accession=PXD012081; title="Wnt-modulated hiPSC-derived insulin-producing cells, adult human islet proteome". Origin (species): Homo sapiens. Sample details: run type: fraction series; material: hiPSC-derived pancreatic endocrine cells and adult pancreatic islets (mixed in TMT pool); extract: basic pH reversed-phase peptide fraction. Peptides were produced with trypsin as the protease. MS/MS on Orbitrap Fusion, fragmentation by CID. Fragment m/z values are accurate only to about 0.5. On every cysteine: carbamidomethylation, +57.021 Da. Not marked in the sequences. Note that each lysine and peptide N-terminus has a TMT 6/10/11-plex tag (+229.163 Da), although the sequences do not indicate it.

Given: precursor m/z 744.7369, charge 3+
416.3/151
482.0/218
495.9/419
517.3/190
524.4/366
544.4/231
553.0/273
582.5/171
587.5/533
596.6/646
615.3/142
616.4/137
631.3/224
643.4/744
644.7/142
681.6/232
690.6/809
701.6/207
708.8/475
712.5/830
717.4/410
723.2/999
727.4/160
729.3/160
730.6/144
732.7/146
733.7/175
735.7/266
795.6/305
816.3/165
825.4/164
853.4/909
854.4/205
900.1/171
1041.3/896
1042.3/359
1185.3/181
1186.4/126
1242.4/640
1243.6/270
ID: GEQVPLHGGSPQVTVTGPSR
Certainty: 0.99
Chemical formula: C93[13C]4H159N28[15N]O31; Precursor mass error: +1.2 ppm; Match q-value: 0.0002; Protein: MLX-interacting protein (MLXIP, Q9HAP2); Taxon: Homo sapiens
Interpreted peaks:
416.3 y4 or b2
495.9 b7^2
517.3 y5
524.4 b8^2
544.4 b3
553.0 b9^2
587.5 b10-H2O^2
596.6 b10^2
615.3 a4
643.4 b4
644.7 b11^2
681.6 y14-H2O^2
690.6 y14^2
708.8 b12^2
717.4 y7
795.6 y16^2
816.3 y8
853.4 b6
854.4 b6 isotope
900.1 b16-H2O^2 or y18-H2O^2
1041.3 y10
1042.3 y10 isotope
1242.4 y13
1243.6 y13 isotope